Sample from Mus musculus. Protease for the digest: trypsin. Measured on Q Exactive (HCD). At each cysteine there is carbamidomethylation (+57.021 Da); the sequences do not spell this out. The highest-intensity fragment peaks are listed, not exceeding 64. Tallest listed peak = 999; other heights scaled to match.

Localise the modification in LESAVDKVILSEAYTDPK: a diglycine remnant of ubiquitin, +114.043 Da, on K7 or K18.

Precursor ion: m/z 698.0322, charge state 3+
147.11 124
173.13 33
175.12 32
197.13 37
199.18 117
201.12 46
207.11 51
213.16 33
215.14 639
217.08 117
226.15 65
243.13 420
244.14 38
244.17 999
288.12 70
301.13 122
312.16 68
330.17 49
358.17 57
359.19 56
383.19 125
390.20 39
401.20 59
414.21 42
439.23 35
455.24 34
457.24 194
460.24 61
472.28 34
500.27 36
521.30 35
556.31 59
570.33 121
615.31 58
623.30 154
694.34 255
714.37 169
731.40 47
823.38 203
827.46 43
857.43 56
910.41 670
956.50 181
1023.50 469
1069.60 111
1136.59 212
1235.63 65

The modification sits at K7, so the peptide is LESAVDK(gg)VILSEAYTDPK. The signal assigned to y2+ at 244.17, y8+ at 910.41 and y9+ at 1023.50 is compatible with K7 and not with K18.

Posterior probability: 0.99
Peak assignments: 147.11 (y1+), 173.13 (internal LS-CO), 201.12 (internal LS), 215.14 (a2+), 217.08 (internal ES), 226.15 (y2-H2O+), 243.13 (b2+), 244.17 (y2+), 288.12 (internal ESA), 312.16 (y5++), 330.17 (b3+), 358.17 (internal DK(gg)), 359.19 (y3+), 383.19 (b4-H2O+), 401.20 (b4+), 457.24 (internal VDK(gg)), 460.24 (y4+), 472.28 (a5+), 500.27 (b5+), 556.31 (internal VDK(gg)V), 570.33 (internal DK(gg)VI), 623.30 (y5+), 694.34 (y6+), 823.38 (y7+), 857.43 (b7+), 910.41 (y8+), 956.50 (b8+), 1023.50 (y9+), 1069.60 (b9+), 1136.59 (y10+)